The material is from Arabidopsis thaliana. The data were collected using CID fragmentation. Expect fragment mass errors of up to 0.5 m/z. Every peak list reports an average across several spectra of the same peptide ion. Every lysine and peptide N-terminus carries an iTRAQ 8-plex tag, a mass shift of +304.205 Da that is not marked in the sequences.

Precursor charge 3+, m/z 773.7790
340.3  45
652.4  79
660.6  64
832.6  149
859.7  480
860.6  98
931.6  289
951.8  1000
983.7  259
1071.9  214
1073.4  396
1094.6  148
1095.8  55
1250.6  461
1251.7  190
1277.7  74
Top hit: LEGEVVYGVSPVLAALSVGR
Match confidence: 0.90
Peak labels: 832.6 b(5) | 931.6 b(6) | 1094.6 b(7) | 1250.6 b(9) | 859.7 b(14)²⁺ | 1073.4 b(19)²⁺ | 660.6 b(10)-H2O²⁺ | 951.8 y(19)²⁺ or b(16)²⁺ | 1095.8 b(7) 13C | 1251.7 b(9) 13C